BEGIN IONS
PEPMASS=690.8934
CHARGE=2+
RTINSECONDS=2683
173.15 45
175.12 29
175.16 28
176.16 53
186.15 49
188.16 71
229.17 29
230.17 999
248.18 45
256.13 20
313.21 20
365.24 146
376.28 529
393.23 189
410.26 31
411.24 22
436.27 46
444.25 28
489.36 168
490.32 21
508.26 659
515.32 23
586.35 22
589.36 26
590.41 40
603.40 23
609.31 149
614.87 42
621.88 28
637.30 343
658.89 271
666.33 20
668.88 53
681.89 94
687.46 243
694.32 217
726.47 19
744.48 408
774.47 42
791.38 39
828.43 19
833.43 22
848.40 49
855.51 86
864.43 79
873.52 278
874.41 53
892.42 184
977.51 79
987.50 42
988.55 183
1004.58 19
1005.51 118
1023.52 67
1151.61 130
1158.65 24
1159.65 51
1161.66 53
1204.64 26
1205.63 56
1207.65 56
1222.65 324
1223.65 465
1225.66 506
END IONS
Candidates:
1. [+229.1629]-YDEGPTLK[+229.1629] | firm
Elemental formula: C57[13C]8H103N11[15N]2O19
Error: +1.5 ppm
Bond coverage: 7 of 7
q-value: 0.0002
Neutral mass: 1379.772 Da
Fragment assignments:
* 230.17 = whole tag
* 256.13 = internal GPT
* 365.24 = a1
* 376.28 = y1
* 393.23 = b1
* 489.36 = y2
* 508.26 = b2
* 590.41 = y3
* 609.31 = a3
* 637.30 = b3
* 666.33 = a4
* 681.89 = parent-H2O++
* 687.46 = y4
* 694.32 = b4
* 726.47 = y5-H2O
* 744.48 = y5
* 791.38 = b5
* 855.51 = y6-H2O
* 864.43 = a6
* 873.52 = y6
* 874.41 = b6-H2O
* 892.42 = b6
* 977.51 = a7
* 987.50 = b7-H2O
* 988.55 = y7
* 1005.51 = b7

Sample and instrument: This sample is of Drosophila melanogaster origin. Sample conditions: run type: fraction series; strain: w1118; material: thorax (skeletal muscle), male; mixed conditions: age 1 week and 8 weeks; fraction: 10. Digestion protease: trypsin. Instrument = Orbitrap Fusion; fragmentation = HCD.